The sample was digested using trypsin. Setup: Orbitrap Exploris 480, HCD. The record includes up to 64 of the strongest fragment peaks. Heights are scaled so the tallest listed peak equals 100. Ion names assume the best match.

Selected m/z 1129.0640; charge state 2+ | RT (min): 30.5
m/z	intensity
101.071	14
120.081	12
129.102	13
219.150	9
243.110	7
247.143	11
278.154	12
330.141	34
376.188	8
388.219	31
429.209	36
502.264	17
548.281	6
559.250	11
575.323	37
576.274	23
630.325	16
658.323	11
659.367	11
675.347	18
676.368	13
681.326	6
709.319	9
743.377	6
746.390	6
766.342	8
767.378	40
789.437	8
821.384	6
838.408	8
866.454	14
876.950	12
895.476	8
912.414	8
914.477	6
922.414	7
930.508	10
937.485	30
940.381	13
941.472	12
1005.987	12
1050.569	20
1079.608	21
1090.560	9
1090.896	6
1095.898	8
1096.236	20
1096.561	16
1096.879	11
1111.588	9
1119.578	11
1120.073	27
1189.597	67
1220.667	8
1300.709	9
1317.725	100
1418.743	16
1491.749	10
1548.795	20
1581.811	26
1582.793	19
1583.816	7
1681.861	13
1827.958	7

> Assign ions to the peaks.
y(4)+ = 388.219, y(5)+ = 502.264, y(6)+ = 630.325, y(7)+ = 767.378, y(8)+ = 866.454, y(9)+ = 937.485, y(10)+ = 1050.569, y(12)+ = 1220.667, y(13)+ = 1317.725, y(13)++ = 659.367, y(14)++ = 746.390, y(15)+ = 1548.795, y(17)++ = 876.950, y(18)++ = 941.472, y(19)++ = 1005.987, b(2)+ = 247.143, b(3)+ = 376.188, b(6)+ = 709.319, b(7)+ = 766.342, b(8)+ = 940.381, y(1)-H2O+ = 129.102, y(13)-NH3+ = 1300.709, a(2)+ = 219.150, a(6)+ = 681.326, int(QN) = 243.110, immonium Q = 101.071, immonium F = 120.081

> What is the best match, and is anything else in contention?
VFEEGFGC(+71.04)PGLIAVHQNPSGK
Chance of being right: 90%

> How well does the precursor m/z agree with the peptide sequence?
Theoretical m/z = 1129.0571, thus error = +6.1 ppm.